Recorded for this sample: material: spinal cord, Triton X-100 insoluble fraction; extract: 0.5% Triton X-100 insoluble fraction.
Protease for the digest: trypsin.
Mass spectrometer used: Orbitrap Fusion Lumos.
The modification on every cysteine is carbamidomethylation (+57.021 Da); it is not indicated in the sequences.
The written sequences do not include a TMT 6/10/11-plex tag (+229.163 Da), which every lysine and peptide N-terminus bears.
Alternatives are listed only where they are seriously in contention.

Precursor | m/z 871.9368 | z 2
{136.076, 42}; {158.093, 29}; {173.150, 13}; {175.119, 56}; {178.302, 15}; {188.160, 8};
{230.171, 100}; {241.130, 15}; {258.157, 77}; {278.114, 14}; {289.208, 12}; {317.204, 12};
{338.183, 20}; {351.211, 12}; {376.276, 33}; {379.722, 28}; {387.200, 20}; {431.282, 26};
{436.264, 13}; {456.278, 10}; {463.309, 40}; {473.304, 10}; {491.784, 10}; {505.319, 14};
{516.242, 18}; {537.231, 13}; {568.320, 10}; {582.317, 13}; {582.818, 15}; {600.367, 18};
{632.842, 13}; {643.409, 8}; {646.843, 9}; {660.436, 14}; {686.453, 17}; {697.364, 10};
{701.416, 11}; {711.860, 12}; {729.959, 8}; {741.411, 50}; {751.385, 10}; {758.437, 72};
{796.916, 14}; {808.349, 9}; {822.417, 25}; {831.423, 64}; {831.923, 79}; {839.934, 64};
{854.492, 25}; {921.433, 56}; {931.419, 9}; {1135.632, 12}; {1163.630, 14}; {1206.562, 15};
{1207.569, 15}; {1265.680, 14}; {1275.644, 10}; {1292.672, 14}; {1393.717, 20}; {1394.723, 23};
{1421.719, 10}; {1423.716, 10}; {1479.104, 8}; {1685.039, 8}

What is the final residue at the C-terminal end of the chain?
The residue is arginine (R).

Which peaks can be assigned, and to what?
175.12 y1 +R | 317.20 b1 +S | 473.30 b2 +R | 643.41 b4 +LG | 758.44 b5 +D | 436.26 b6^2 +L | 1163.63 b8 +YE | 582.32 b8^2 | 1292.67 b9 +E | 646.84 b9^2 | 1421.72 b10 +E | 158.09 y1-17 | 258.16 y2-64 | 387.20 y3-64 | 516.24 y4-64 | 808.35 y6-64 | 921.43 y7-64 | 1206.56 y10-64 | 456.28 b2-17 | 741.41 b5-17 | 854.49 b6-17 | 1275.64 b9-17 | 289.21 a1 | 1135.63 a8 | 1393.72 a10 | 839.93 p-64^2 | 136.08 immonium Y | 230.17 whole tag | 582.82 b8^2 iso1 | 1207.57 y10-64 iso1 | 1394.72 a10 iso1

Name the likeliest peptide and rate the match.
#1 SRLGDLYEEEM[Oxidation]R (confident)

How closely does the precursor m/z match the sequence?
The m/z should be 871.9327 in theory, so the error is +4.7 ppm.